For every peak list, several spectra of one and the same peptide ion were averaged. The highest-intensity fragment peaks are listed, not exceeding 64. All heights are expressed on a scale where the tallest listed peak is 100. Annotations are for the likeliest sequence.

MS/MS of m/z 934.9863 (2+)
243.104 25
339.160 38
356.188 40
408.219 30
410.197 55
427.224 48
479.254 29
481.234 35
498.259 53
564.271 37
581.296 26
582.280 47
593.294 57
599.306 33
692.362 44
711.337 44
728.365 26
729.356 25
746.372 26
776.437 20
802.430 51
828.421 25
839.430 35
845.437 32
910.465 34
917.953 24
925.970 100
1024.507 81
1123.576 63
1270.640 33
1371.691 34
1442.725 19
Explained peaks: y4 (408.219), y5 +A (479.254), y6 +N (593.294), y7 +V (692.362), y8 +F (839.430), y9 +A (910.465), y10 +N (1024.507), y11 +V (1123.576), y12 +F (1270.640), y13 +T (1371.691), y14 +A (1442.725), b2 +QN (243.104), b3 +L (356.188), b4 +A (427.224), b5 +A (498.259), b6 +T (599.306), b7 +F (746.372), b8 +V (845.437), b3-NH3 (339.160), b4-NH3 (410.197), b5-NH3 (481.234), b6-H2O (581.296), b6-NH3 (582.280), b7-H2O (728.365), parent-H2O 2+ (925.970)
Possible sequences: {"QNLAATFVNAFVNAGFGK": "99%"}
Chemical formula: C86H129N23O24
Backbone bonds with an ion: 13 of 17
Order not shown by the fragments: Q1-N2, G15-K18

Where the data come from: Species sampled: Zea mays. The technique used to fragment the peptides was CID.